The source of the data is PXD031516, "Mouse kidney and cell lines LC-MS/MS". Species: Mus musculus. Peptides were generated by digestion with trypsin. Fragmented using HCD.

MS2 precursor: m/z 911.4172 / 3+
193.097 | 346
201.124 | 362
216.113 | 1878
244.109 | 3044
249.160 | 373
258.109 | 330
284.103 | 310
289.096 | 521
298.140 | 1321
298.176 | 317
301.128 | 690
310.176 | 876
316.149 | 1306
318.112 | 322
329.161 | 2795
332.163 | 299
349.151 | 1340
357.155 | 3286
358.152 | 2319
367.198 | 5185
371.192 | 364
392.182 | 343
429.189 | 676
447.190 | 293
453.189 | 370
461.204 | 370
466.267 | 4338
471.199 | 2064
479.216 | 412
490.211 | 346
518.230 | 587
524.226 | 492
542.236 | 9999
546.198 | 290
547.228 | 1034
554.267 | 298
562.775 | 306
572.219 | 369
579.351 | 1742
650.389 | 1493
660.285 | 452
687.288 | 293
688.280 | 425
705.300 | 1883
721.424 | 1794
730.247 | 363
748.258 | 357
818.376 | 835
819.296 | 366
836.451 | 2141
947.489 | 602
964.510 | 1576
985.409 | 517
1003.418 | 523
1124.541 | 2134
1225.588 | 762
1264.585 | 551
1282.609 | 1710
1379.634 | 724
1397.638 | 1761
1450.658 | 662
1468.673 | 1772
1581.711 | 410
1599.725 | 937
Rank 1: (ac)-AGWNAYIDSLMADGTC(cam)QDAAIVGYK - firm
Matched intensity: 90% | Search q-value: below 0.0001 | Residues the ladder does not order: A1-W3, D8-L10, Y24-K25
Fragment matches:
310.176 → y2
367.198 → y3
466.267 → y4
579.351 → y5
650.389 → y6
721.424 → y7
836.451 → y8
964.510 → y9
1124.541 → y10
562.775 → y10^2
1225.588 → y11
1282.609 → y12
1397.638 → y13
1468.673 → y14
1599.725 → y15
357.155 → b3
471.199 → b4
542.236 → b5
705.300 → b6
818.376 → b7
947.489 → y9-NH3
554.267 → y10-NH3^2
1379.634 → y13-H2O
1581.711 → y15-H2O
453.189 → b4-H2O
524.226 → b5-H2O
687.288 → b6-H2O
1003.418 → b9-NH3
329.161 → a3
201.124 → int. SL
216.113 → int. GW-CO
244.109 → int. GW
258.109 → int. DAA
289.096 → int. C(cam)Q
298.140 → int. IDS-H2O
301.128 → int. WN
316.149 → int. IDS
318.112 → int. MAD
332.163 → int. SLM
349.151 → int. NAY
358.152 → int. GWN
371.192 → int. DAAI
392.182 → int. YID
429.189 → int. GWNA
447.190 → int. DSLM
479.216 → int. YIDS